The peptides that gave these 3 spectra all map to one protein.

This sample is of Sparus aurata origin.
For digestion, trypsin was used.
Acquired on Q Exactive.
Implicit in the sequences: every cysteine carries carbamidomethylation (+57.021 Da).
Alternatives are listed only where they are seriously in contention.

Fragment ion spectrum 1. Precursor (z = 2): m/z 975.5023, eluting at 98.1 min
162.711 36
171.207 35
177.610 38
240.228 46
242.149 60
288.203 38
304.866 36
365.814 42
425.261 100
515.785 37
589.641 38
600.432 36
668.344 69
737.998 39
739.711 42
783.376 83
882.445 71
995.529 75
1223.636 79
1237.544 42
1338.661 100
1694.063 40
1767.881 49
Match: LQQELDDLLVDQDHLR
Confidence in the match: near certain, 99%
Peaks accounted for:
162.711 36 unassigned
171.207 35 unassigned
177.610 38 unassigned
240.228 46 unassigned
242.149 60 b2
288.203 38 y2
304.866 36 unassigned
365.814 42 unassigned
425.261 100 y3
515.785 37 unassigned
589.641 38 unassigned
600.432 36 unassigned
668.344 69 y5
737.998 39 unassigned
739.711 42 unassigned
783.376 83 y6
882.445 71 y7
995.529 75 y8
1223.636 79 y10
1237.544 42 unassigned
1338.661 100 y11
1694.063 40 unassigned
1767.881 49 unassigned

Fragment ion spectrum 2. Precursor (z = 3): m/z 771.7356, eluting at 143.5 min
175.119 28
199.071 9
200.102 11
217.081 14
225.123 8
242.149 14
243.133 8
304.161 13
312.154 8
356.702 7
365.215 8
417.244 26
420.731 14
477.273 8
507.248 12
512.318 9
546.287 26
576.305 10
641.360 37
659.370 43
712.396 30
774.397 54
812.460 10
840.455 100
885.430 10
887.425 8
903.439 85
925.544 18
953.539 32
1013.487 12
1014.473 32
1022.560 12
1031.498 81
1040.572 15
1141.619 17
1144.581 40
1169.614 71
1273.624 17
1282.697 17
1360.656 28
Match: IRELEAQLSELQEDLELER
Confidence in the match: near certain, 99%
Peaks accounted for:
175.119 28 y1
199.071 9 int. SE-H2O
200.102 11 int. AQ
217.081 14 int. SE
225.123 8 int. EL-H2O
242.149 14 int. QL
243.133 8 int. EL
304.161 13 y2
312.154 8 unassigned
356.702 7 b6²⁺
365.215 8 unassigned
417.244 26 y3
420.731 14 b7²⁺
477.273 8 b8²⁺
507.248 12 y8-H2O²⁺
512.318 9 b4
546.287 26 y4
576.305 10 b10-H2O²⁺
641.360 37 b5
659.370 43 y5
712.396 30 b6
774.397 54 y6
812.460 10 a7
840.455 100 b7
885.430 10 y7-H2O
887.425 8 unassigned
903.439 85 y7
925.544 18 a8
953.539 32 b8
1013.487 12 y8-H2O
1014.473 32 y8-NH3
1022.560 12 b9-H2O
1031.498 81 y8
1040.572 15 b9
1141.619 17 a10
1144.581 40 y9
1169.614 71 b10
1273.624 17 y10
1282.697 17 b11
1360.656 28 y11

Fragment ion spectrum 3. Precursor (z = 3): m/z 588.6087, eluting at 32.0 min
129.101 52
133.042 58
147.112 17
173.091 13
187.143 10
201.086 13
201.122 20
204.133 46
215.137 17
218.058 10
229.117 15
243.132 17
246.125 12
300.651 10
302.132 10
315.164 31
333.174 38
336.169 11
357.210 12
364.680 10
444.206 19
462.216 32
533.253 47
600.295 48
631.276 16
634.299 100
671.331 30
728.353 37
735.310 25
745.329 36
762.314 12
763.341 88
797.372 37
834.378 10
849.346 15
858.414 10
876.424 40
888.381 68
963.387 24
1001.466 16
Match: KVEQDAGCLETAEEGK
Confidence in the match: near certain, 99%
Peaks accounted for:
129.101 52 y1-H2O
133.042 58 Imm-C(cam)
147.112 17 y1
173.091 13 int. TA
187.143 10 unassigned
201.086 13 int. AE
201.122 20 int. VE-CO
204.133 46 y2
215.137 17 int. LE-CO
218.058 10 int. GC
229.117 15 int. VE
243.132 17 int. LE
246.125 12 unassigned
300.651 10 b5²⁺
302.132 10 int. ETA
315.164 31 y3-H2O
333.174 38 y3
336.169 11 b6²⁺
357.210 12 b3
364.680 10 b7²⁺
444.206 19 y4-H2O
462.216 32 y4
533.253 47 y5
600.295 48 b5
631.276 16 unassigned
634.299 100 y6
671.331 30 b6
728.353 37 b7
735.310 25 unassigned
745.329 36 y7-H2O
762.314 12 unassigned
763.341 88 y7
797.372 37 unassigned
834.378 10 unassigned
849.346 15 unassigned
858.414 10 y8-H2O
876.424 40 y8
888.381 68 b8
963.387 24 unassigned
1001.466 16 b9

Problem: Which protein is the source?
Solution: Myosin-9 (MYH9, A0A671YF00).